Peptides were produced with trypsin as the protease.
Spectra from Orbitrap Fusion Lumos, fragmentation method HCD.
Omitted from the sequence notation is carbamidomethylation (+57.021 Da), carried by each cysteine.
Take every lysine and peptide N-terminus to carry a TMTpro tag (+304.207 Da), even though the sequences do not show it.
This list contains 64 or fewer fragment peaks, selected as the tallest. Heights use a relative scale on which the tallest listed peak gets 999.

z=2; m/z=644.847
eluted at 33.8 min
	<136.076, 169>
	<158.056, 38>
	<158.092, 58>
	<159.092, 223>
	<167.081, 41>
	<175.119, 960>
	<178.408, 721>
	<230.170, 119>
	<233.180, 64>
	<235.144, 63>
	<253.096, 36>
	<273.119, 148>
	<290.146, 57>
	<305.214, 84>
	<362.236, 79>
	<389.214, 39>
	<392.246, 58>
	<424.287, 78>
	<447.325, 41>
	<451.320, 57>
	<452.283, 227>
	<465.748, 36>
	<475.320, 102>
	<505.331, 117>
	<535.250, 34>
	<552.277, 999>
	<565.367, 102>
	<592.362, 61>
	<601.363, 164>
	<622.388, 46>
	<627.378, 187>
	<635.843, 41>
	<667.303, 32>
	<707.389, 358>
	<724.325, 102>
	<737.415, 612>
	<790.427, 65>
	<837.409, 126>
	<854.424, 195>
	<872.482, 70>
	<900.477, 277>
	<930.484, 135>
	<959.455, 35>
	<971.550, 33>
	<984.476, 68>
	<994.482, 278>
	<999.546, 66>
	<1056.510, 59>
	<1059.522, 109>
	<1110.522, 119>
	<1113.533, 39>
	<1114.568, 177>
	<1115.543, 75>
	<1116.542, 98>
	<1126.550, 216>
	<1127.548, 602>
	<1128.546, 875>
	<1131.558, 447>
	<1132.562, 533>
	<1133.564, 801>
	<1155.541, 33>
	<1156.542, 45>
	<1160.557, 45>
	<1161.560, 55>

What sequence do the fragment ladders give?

The precursor m/z of 644.847 at charge 2+ translates to a neutral mass of 1287.679 Da.

y series from the C-terminal end, starting value H2O + H+ (19.018):
y1 175.119: +156.101 = R
y2 290.146: +115.027 = D
y3 389.214: +99.068 = V
y4 552.277: +163.063 = Y
y5 667.303: +115.026 = D
y6 724.325: +57.022 = G
y7 837.409: +113.084 = L/I
Beyond the last y ion, up to the whole peptide (MH+): 451.28 = F with the terminal +304.21

b series (read from the N-terminus; start 1.007, a proton):
b1 452.283: +451.276 = F with the terminal +304.21
b2 565.367: +113.084 = L/I
b3 622.388: +57.021 = G
b4 737.415: +115.027 = D
b5 900.477: +163.062 = Y
b6 999.546: +99.069 = V
b7 1114.568: +115.022 = D
From the end of the b ladder to the whole peptide (MH+, less water): 156.11 = R

The sequence assigned to this spectrum is FLGDYVDR, and its computed mass is 1287.678 Da. The mass differences alone cannot distinguish L from I.

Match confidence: 0.99
Marked peaks: Y immonium (136.076), y1-17 (158.092), y1 (175.119), y2-17 (273.119), y2 (290.146), tag ion (305.214), y3 (389.214), a1 (424.287), b1 (452.283), y4-17 (535.250), y4 (552.277), b2 (565.367), b3 (622.388), p-18^2 (635.843), y5 (667.303), y6 (724.325), b4 (737.415), y7 (837.409), a5 (872.482), b5 (900.477), a6 (971.550), b6 (999.546), b7 (1114.568)